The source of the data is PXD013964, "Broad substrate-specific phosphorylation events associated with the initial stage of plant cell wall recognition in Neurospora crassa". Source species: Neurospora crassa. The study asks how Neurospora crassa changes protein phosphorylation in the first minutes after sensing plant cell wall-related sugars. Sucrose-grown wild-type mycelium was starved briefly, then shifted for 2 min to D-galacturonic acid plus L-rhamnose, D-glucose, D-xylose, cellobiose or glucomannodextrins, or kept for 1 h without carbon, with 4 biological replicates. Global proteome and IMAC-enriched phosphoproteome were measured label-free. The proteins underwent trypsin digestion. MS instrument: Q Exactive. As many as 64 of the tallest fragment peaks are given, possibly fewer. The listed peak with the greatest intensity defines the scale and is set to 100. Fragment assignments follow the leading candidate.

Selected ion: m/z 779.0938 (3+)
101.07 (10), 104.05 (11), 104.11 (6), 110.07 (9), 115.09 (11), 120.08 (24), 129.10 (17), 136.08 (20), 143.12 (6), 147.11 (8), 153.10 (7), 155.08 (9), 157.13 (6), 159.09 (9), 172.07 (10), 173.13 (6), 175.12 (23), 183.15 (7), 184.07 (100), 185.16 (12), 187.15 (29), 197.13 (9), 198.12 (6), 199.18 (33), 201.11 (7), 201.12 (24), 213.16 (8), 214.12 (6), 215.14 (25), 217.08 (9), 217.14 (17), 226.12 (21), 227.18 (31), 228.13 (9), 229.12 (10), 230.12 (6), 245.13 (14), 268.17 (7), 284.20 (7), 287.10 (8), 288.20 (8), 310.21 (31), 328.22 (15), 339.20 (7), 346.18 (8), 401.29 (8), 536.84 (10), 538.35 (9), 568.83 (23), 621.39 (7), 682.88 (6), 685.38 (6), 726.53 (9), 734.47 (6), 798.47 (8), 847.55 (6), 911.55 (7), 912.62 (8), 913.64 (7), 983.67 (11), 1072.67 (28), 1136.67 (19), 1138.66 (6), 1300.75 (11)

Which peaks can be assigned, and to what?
{"175.12": "y1 +R", "288.20": "y2 +I", "401.29": "y3 +I", "538.35": "y4 +H", "685.38": "y5 +M[Oxidation]", "798.47": "y6 +L", "911.55": "y7 +L", "1136.67": "y9 +PQ", "568.83": "y9++", "682.88": "y11++ +PM", "227.18": "b2 +IL", "328.22": "b3 +T", "621.39": "y5-CH4SO", "734.47": "y6-CH4SO", "847.55": "y7-CH4SO", "1072.67": "y9-CH4SO", "536.84": "y9-CH4SO++", "310.21": "b3-H2O", "199.18": "a2", "287.10": "internal-NGD", "339.20": "internal-PQL", "346.18": "internal-TIM", "101.07": "Imm-Q", "104.05": "Imm-M", "110.07": "Imm-H"}

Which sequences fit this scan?
ILTIMLNGDPMPQLLM[Oxidation]HIIR
Conf.: 99%
Also possible: none close

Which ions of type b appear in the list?
b2 and b3.